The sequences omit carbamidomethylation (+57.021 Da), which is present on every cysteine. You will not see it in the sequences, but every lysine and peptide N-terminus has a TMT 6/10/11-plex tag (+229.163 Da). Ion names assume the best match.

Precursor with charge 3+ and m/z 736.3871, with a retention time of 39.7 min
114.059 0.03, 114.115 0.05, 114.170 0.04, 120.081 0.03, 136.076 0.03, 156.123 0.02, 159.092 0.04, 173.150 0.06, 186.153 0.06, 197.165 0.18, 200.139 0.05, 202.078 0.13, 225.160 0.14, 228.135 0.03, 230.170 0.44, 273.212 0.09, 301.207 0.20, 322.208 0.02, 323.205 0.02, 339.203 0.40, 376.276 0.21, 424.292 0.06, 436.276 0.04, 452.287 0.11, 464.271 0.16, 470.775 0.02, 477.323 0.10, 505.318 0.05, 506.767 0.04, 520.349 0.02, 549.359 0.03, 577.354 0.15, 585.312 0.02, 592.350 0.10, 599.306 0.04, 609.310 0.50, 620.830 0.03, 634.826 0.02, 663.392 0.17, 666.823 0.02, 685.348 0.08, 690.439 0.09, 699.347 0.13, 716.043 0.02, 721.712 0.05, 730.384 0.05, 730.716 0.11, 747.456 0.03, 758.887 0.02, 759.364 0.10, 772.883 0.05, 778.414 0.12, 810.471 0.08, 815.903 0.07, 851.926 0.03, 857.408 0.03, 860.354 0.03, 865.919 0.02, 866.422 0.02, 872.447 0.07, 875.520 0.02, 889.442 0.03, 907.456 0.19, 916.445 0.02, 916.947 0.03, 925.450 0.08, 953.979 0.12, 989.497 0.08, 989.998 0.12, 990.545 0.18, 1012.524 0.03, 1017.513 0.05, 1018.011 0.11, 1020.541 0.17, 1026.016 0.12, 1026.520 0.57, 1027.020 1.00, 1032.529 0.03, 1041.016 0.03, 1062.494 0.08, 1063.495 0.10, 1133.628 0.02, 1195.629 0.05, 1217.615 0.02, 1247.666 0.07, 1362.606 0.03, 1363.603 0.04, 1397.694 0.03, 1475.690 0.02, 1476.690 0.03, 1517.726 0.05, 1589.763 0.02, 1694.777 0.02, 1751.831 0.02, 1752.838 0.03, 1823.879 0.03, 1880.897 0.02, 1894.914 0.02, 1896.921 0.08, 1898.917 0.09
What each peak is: none made
Peptide: no peptide assigned

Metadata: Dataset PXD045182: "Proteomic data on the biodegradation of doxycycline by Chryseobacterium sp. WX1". This sample is of Chryseobacterium sp. P567 origin. Conditions of this sample: strain: WX1; material: cells; time: 24 h; medium: doxycycline degradation medium. Cleavage enzyme: trypsin. Instrument: Orbitrap Exploris 480; fragmentation: HCD.